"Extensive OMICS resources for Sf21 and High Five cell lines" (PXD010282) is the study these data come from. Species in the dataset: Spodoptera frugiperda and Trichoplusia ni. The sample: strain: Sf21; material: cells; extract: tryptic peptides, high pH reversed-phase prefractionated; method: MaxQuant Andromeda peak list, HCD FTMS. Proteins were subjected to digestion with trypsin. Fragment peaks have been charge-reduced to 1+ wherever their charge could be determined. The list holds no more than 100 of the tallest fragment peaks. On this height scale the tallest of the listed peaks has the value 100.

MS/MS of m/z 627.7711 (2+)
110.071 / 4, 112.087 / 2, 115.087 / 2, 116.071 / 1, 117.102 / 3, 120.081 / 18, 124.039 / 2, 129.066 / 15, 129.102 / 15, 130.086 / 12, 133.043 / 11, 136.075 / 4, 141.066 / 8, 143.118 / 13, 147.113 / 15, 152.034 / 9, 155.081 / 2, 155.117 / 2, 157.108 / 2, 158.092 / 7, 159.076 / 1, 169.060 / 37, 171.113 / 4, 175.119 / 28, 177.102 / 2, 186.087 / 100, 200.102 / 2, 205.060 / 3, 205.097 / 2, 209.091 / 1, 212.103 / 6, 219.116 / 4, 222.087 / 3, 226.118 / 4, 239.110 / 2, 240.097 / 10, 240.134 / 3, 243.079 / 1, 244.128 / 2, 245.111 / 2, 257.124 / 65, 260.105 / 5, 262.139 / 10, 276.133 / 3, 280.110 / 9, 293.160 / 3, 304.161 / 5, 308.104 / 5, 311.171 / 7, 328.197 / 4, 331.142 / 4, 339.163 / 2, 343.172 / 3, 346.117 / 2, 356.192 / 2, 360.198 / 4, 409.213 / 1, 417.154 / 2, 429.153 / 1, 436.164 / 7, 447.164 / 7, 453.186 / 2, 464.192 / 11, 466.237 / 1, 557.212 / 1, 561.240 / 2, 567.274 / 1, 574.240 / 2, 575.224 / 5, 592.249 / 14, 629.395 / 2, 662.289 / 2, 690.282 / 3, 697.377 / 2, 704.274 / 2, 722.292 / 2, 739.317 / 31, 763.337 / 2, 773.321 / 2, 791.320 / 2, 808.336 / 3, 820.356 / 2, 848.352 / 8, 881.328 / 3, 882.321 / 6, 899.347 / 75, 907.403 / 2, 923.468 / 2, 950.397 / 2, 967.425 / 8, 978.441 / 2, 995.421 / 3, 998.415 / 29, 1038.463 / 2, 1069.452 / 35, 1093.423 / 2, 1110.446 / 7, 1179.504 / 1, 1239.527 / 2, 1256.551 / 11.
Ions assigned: 186.087 [b2], 899.347 [y6], 257.124 [b3], 169.060 [b2-NH3], 1069.452 [y8], 739.317 [y5], 998.415 [y7], 175.119 [y1], 120.081 [immonium F], 592.249 [y4], 143.118 [int. AV-CO], 464.192 [y3], 133.043 [immonium C(cam)], 240.097 [b3-NH3], 280.110 [int. C[Carbamidomethyl]F-CO], 436.164 [int. C[Carbamidomethyl]FQ], 447.164 [y3-NH3], 158.092 [a2], 882.321 [y6-NH3], 304.161 [y2], 308.104 [int. C[Carbamidomethyl]F], 260.105 [int. VC[Carbamidomethyl]], 575.224 [y4-NH3], 331.142 [int. AVC[Carbamidomethyl]], 171.113 [int. AV], 328.197 [a4], 276.133 [int. FQ], 881.328 [y6-H2O], 339.163 [b4-NH3], 356.192 [b4], 112.087 [immonium R-NH3], 157.108 [y1-H2O], 722.292 [y5-NH3], 574.240 [y4-H2O], 200.102 [int. QA], 1179.504 [y9-H2O]
Possible sequences: {"GQAVC[Carbamidomethyl]FQC[Carbamidomethyl]ER": "99%"}
Elemental formula: C50H79N17O17S2
Mass error: -0.4 ppm
Cleavages seen: 8 of 9
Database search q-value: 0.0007
Observed mass: 1253.528 Da